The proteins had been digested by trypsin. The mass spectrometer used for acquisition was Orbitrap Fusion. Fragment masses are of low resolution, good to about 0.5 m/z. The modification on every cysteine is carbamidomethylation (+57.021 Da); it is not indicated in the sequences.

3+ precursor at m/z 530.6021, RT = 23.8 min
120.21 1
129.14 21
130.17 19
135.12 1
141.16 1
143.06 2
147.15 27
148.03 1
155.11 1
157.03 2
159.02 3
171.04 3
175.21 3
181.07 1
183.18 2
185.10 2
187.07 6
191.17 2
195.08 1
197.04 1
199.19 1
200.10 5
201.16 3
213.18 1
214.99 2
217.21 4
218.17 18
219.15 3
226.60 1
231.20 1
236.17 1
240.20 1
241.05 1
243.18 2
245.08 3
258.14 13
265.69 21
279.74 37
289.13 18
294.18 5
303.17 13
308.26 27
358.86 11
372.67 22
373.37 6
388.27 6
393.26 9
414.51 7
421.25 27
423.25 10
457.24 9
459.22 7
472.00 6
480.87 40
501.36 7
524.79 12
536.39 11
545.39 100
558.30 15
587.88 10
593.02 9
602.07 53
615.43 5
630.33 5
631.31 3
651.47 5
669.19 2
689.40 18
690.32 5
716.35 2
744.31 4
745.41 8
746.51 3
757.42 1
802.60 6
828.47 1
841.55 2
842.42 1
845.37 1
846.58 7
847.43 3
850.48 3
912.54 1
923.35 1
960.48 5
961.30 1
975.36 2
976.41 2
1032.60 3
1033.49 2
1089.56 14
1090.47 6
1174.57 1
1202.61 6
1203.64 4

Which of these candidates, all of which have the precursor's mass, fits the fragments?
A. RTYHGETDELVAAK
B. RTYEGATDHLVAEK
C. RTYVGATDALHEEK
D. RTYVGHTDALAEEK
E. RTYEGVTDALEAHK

It's A: RTYHGETDELVAAK. Matching the b and y ions to the spectrum gives 30 for A, 7 for B, 9 for C, 8 for D and 5 for E.

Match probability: 99%
Fragment assignments:
545.39  b9++
602.07  b10++
480.87  b8++
279.74  b4++
308.26  b5++
421.25  b3
147.15  y1
372.67  b6++
129.14  a1 or y1-H2O
218.17  y2
289.13  y3
558.30  b4
1089.56  b9
258.14  b2
524.79  prec-H2O+++
536.39  b9-H2O++
423.25  b7++
393.26  a3
593.02  b10-H2O++
745.41  y7
846.58  y8
501.36  y5
388.27  y4
373.37  y7++
1090.47  b9 iso1
1202.61  b10
200.10  y2-H2O
630.33  y6
651.47  b11++
960.48  b8
615.43  b5
744.31  b6
1203.64  b10 iso1
847.43  y8 iso1
1032.60  y10
746.51  y7 iso1
631.31  y6 iso1
1033.49  y10 iso1
961.30  b8 iso1
845.37  b7